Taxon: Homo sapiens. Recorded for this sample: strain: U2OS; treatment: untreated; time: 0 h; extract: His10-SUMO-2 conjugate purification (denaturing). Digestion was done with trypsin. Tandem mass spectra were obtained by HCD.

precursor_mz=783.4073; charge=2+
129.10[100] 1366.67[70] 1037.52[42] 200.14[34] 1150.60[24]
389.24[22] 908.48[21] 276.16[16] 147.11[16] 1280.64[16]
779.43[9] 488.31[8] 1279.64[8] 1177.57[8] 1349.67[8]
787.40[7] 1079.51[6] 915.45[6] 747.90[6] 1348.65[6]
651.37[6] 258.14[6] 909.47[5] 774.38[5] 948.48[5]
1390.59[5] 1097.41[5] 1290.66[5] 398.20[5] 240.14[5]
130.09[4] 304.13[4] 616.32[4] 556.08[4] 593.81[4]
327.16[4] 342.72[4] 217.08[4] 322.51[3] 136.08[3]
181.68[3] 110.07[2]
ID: AKSEIEEQYVLEK (99%)
Calculated mass: 1564.7985 Da
Neutral mass: 1564.800 Da
Residues the ladder does not order: none
Explained peaks:
129.10[100] [y1-H2O] 1366.67[70] [y11] 1037.52[42] [y8] 200.14[34] [b2] 1150.60[24] [y9]
389.24[22] [y3] 908.48[21] [y7] 276.16[16] [y2] 147.11[16] [y1] 1280.64[16] [?]
779.43[9] [y6] 488.31[8] [y4] 1279.64[8] [y10] 1177.57[8] [b10] 1349.67[8] [y11-NH3]
787.40[7] [b7] 1079.51[6] [?] 915.45[6] [b8] 747.90[6] [y12²⁺] 1348.65[6] [y11-H2O]
651.37[6] [y5] 258.14[6] [y2-H2O] 909.47[5] [?] 774.38[5] [?] 948.48[5] [?]
1390.59[5] [?] 1097.41[5] [?] 1290.66[5] [b11] 398.20[5] [b4-H2O] 240.14[5] [?]
130.09[4] [y1-NH3] 304.13[4] [?] 616.32[4] [?] 556.08[4] [?] 593.81[4] [?]
327.16[4] [?] 342.72[4] [?] 217.08[4] [internal SE] 322.51[3] [?] 136.08[3] [Imm-Y]
181.68[3] [?] 110.07[2] [?]